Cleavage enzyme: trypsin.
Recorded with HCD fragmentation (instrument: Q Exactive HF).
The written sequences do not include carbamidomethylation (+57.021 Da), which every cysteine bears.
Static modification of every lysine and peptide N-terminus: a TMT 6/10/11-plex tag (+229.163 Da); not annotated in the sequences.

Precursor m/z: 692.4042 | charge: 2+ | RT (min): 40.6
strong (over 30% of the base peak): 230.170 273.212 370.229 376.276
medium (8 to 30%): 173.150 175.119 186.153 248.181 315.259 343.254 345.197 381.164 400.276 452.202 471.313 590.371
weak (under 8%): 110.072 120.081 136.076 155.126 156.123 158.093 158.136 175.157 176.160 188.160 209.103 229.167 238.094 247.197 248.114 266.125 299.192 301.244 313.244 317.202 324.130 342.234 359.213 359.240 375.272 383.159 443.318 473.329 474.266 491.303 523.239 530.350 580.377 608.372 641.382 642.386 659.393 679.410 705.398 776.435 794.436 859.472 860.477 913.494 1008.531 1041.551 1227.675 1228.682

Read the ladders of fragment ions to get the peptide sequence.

The uncharged mass of the precursor at m/z 692.4042 (2+) is 1382.794 Da.

y series (read from the C-terminus; start 19.018, water plus a proton):
y1 376.276: +357.258 = K(+229.16)
y2 491.303: +115.027 = D
y3 590.371: +99.068 = V
y4 705.398: +115.027 = D
y5 776.435: +71.037 = A
y6 913.494: +137.059 = H
y(n) 1041.551: +128.057 = a gap consistent with Q, or A + G
Whole peptide (MH+) minus the last y ion: 342.25 = L/I with the terminal +229.16

The b series is read from the N-terminus and starts from a proton (1.007):
b1 343.254: +342.247 = L/I with the terminal +229.16
b2 400.276: +57.022 = G
b3 471.313: +71.037 = A
b4 608.372: +137.059 = H
b5 679.410: +71.038 = A
b6 794.436: +115.026 = D
b8 1008.531: +214.095 = a gap consistent with D + V
Last b -> MH+ - H2O (whole peptide): 357.26 = K(+229.16)

matched_peptide = IGAHADVDK; calculated_mass = 1382.792 Da. Note that the steps do not separate L from I.

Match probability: 0.99
Matched peaks:
376.276: y1
491.303: y2
590.371: y3
705.398: y4
776.435: y5
913.494: y6
1041.551: y8
343.254: b1
400.276: b2
471.313: b3
608.372: b4
679.410: b5
794.436: b6
1008.531: b8
315.259: a1
443.318: a3
580.377: a4
266.125: int(GAH)
324.130: int(HAD)
110.072: immonium H
230.170: cleaved tag